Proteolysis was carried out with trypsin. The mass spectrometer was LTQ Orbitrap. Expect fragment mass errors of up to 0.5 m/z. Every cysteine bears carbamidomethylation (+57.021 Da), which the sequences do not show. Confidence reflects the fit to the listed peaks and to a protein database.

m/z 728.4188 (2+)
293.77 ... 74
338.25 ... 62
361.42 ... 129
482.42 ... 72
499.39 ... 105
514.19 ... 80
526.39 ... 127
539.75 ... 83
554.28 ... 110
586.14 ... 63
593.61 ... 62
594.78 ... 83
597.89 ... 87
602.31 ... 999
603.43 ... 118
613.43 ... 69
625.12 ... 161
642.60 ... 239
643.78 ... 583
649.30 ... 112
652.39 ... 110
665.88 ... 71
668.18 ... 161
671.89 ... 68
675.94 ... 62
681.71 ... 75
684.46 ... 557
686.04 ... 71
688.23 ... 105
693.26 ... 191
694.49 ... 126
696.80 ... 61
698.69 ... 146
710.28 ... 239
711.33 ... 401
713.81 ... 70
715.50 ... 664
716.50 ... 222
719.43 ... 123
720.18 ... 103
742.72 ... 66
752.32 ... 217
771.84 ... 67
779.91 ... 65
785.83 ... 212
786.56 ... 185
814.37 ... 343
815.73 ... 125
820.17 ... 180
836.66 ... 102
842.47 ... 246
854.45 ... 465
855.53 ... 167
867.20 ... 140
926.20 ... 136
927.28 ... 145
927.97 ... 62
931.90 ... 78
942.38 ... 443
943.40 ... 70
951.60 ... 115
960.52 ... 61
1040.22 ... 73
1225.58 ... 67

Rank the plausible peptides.
IGPFVQVLPICGR, 0.99

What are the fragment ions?
| m/z | ion |
|---|---|
| 514.19 | b5 |
| 594.78 | y10++ |
| 602.31 | y5 |
| 603.43 | y5 iso1 |
| 643.78 | y11++ |
| 671.89 | y12++ |
| 715.50 | y6 |
| 716.50 | y6 iso1 |
| 719.43 | precursor-H2O++ |
| 814.37 | y7 |
| 854.45 | b8 |
| 855.53 | b8 iso1 |
| 942.38 | y8 |
| 943.40 | y8 iso1 |
| 951.60 | b9 |

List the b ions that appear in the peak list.
b5, b8 and b9.

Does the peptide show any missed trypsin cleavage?
Count: 0.